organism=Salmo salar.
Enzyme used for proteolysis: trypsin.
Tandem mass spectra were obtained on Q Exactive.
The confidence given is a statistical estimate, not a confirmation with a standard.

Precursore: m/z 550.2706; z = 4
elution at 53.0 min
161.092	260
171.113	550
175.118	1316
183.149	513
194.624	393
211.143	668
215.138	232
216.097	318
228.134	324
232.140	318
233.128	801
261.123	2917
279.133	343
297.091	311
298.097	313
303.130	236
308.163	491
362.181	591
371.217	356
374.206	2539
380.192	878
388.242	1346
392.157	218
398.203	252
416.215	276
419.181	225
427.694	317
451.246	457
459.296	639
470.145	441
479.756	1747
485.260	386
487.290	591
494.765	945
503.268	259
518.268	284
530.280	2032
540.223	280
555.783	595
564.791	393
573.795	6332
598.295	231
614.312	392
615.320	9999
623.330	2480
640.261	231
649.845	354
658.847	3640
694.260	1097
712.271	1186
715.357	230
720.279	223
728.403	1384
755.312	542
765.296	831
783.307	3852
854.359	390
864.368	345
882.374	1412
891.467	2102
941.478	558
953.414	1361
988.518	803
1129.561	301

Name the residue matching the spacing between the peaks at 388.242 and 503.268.
A residue mass of 115.027, that of aspartate (D), matches the observed gap of 115.026.

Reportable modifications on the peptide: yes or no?
Yes, the peptide bears carbamidomethylation on C4.

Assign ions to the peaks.
- 175.118: y1
- 388.242: y3
- 194.624: y3++
- 503.268: y4
- 451.246: y8++
- 479.756: y9++
- 530.280: y10++
- 573.795: y11++
- 623.330: y12++
- 658.847: y13++
- 380.192: b3
- 540.223: b4
- 712.271: b6
- 783.307: b7
- 392.157: b7++
- 882.374: b8
- 953.414: b9
- 371.217: y3-NH3
- 485.260: y4-H2O
- 941.478: y9-NH3
- 1129.561: y11-NH3
- 564.791: y11-H2O++
- 649.845: y13-H2O++
- 362.181: b3-H2O
- 694.260: b6-H2O
- 765.296: b7-H2O
- 864.368: b8-H2O
- 215.138: a2
- 755.312: a7
- 171.113: int(AV)
- 216.097: int(TGG)
- 228.134: int(GGL)
- 298.097: int(HC(cam))
- 303.130: int(STGG)
- 470.145: int(HC(cam)GD)

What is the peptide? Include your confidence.
1. ELHC(cam)GDAVAVSTGGLVEDGRR (99%)

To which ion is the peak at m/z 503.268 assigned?
m/z 503.268 is assigned as y4, that is, the last 4 residues (DGRR), charge 1+.

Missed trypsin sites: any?
After R20; 1 in total.